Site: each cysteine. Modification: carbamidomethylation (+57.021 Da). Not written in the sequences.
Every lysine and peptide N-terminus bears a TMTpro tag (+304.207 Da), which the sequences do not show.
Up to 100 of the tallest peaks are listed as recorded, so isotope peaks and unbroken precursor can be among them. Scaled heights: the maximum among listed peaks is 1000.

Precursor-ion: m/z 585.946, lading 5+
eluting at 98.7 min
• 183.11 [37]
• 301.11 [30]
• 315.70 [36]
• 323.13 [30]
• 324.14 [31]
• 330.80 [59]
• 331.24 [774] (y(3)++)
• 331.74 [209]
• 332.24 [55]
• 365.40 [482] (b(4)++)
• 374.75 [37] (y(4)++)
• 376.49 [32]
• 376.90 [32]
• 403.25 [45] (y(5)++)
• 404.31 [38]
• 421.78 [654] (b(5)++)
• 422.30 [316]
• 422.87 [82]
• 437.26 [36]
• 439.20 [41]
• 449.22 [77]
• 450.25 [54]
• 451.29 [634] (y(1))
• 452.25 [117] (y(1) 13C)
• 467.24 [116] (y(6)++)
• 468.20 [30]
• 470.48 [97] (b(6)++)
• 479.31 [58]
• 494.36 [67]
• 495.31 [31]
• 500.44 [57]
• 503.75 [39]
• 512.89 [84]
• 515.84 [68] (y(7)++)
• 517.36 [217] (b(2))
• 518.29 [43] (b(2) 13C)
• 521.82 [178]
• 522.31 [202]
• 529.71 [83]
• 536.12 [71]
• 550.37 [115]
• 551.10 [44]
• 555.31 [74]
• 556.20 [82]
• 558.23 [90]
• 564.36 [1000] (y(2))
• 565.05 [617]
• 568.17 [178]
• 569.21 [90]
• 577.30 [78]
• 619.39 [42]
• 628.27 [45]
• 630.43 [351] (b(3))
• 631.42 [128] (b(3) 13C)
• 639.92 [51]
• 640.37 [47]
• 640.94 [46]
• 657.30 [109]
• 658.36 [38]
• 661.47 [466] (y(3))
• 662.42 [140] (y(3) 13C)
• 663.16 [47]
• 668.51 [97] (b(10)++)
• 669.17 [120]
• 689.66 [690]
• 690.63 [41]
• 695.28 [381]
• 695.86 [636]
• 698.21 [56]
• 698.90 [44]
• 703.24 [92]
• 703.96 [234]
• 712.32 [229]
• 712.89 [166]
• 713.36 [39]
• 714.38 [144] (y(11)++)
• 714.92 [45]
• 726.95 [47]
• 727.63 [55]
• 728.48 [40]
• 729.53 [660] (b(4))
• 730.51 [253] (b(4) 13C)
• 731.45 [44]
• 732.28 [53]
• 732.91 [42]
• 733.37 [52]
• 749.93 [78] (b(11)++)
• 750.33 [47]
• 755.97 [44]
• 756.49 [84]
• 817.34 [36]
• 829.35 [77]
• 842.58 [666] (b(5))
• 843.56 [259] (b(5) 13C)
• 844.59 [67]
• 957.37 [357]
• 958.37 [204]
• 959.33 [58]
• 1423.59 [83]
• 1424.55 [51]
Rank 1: VLIVIPPELGYGDQPPQGSPIK
Reliability: 99%
Lower-ranked matches: none in contention
Mods: only the fixed ones
Chemical formula: C124[13C]14H223N27[15N]4O37
Calculated mass: 2924.6872 Da
Intensity explained: 48%
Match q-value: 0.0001
Protein: peptidylprolyl isomerase (KY5_1441c, A0A291Q428)
Residues: 296-317
Neutral mass: 2924.694 Da
Residues the ladder does not order: V1-L2, P7-G10, G12-P15

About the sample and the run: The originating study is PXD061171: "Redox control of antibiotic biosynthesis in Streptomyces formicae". The material is from Streptomyces formicae. Enzyme: trypsin. Instrument: Orbitrap Eclipse; fragmentation: CID. Fragment m/z values are accurate only to about 0.5.